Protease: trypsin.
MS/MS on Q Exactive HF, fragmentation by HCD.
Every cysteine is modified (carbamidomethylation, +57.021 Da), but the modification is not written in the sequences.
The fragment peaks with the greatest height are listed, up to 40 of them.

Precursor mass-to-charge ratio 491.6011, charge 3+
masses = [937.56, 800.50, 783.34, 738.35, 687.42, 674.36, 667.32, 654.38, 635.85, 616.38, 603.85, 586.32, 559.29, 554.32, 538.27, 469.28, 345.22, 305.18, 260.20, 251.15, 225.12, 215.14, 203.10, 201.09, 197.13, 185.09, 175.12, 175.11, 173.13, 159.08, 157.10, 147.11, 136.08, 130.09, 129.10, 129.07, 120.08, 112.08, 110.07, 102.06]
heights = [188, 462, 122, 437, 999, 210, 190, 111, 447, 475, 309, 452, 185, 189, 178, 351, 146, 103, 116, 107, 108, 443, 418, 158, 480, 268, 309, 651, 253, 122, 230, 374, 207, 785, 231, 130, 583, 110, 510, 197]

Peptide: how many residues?
Length: 14 residues.

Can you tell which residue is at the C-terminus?
Arginine, symbol R.

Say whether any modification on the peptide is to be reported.
Yes, this peptide has oxidation on M5.

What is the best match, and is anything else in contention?
#1 TTVSM[Oxidation]HLAGTLGLR: confident, 99%

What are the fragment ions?
110.07 [imm H]; 129.07 [int. AG]; 159.08 [int. GT]; 175.11 [a2]; 175.12 [y1]; 185.09 [b2-H2O]; 197.13 [int. TL-H2O]; 203.10 [b2]; 215.14 [int. TL]; 251.15 [int. HL]; 345.22 [y3]; 469.28 [y9²⁺]; 554.32 [y11-CH4SO²⁺]; 586.32 [y11²⁺]; 603.85 [y12-CH4SO²⁺]; 616.38 [y6]; 635.85 [y12²⁺]; 687.42 [y7]; 800.50 [y8]; 937.56 [y9]

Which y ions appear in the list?
y1, y3, y6, y7, y8, y9, y11 and y12.